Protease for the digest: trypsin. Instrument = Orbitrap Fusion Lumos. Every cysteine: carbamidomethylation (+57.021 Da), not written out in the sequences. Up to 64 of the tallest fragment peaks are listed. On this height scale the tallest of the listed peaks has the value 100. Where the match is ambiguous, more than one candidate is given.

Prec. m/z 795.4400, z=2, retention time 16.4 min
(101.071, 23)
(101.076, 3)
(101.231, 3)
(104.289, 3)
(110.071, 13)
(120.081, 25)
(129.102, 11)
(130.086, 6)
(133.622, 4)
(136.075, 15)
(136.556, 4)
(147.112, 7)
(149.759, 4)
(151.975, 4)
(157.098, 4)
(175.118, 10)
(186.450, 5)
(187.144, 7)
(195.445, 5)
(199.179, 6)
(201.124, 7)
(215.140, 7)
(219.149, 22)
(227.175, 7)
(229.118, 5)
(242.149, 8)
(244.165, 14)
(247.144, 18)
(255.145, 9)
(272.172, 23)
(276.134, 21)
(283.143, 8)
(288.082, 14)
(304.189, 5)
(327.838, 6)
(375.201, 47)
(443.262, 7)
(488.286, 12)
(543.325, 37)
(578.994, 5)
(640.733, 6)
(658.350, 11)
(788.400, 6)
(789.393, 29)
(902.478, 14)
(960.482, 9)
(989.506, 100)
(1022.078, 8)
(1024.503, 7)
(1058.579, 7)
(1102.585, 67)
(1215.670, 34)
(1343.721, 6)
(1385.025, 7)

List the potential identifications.
VFQLISLMDTGLPR
ID confidence: 99%

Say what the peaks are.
{"imm(Q)": 101.071, "imm(F)": 120.081, "y1": 175.118, "internal-LI-CO": 199.179, "internal-IS": 201.124, "a2": 219.149, "internal-LI": 227.175, "internal-QL": 242.149, "b2": 247.144, "y2-NH3": 255.145, "y2": 272.172, "internal-FQ": 276.134, "b3": 375.201, "b4": 488.286, "y5": 543.325, "y6": 658.350, "y7": 789.393, "y8": 902.478, "y9": 989.506, "y10": 1102.585, "y11": 1215.670, "y12": 1343.721}

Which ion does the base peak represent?
The annotation at m/z 989.506 is y9, which stands for the last 9 residues (SLMDTGLPR), charge 1+.